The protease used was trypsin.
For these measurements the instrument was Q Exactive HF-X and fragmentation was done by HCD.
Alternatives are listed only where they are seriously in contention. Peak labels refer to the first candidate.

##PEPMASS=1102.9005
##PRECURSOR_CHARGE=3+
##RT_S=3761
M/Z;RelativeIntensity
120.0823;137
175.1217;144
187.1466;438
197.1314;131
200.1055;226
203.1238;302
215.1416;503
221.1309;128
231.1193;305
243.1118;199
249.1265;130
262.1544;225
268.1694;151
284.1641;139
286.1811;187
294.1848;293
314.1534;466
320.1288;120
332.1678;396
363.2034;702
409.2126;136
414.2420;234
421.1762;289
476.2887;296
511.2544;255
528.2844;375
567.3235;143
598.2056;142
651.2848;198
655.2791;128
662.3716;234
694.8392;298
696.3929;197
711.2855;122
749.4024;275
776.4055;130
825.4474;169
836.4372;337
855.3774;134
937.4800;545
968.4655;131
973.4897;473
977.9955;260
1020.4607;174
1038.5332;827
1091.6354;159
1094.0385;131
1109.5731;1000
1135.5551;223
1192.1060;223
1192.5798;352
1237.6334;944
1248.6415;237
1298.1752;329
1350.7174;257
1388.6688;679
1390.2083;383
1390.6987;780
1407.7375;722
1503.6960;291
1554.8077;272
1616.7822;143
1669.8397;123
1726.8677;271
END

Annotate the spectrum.
1390.6987 is y26(2+) 13C, 1388.6688 is y12, 215.1416 is b2, 187.1466 is a2, 1390.2083 is y26(2+), 528.2844 is b5, 1298.1752 is y24(2+), 694.8392 is y12(2+), 294.1848 is y2, 1503.6960 is y13, 977.9955 is y18(2+), 511.2544 is b5-NH3, 1248.6415 is y23(2+), 414.2420 is b4, 1192.1060 is y22(2+), 1135.5551 is y21(2+), 286.1811 is b3, 1020.4607 is y8, 1091.6354 is b11-NH3, 268.1694 is b3-H2O, 1616.7822 is y14, 567.3235 is int PVAALD, 284.1641 is int PSV, 120.0823 is immonium F, 409.2126 is y3, 197.1314 is b2-H2O, 655.2791 is y5

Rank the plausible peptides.
* TLAQNPSVLLADEPVAALDPVTAHEVMDDFK [0.99]
Likely interfering peptide: MVTFGDFGLQATTSSWITSR/2 at m/z 1103.05, with 175.1217 is y1, 231.1193 is b2, 262.1544 is y2, 332.1678 is b3, 363.2034 is y3, 476.2887 is y4, 651.2848 is b6, 662.3716 is y5, 749.4024 is y6, 836.4372 is y7, 855.3774 is b8, 937.4800 is y8, 968.4655 is b9, 1038.5332 is y9, 1109.5731 is y10, 1237.6334 is y11, 1350.7174 is y12, 1407.7375 is y13, 1554.8077 is y14, 1669.8397 is y15, 1726.8677 is y16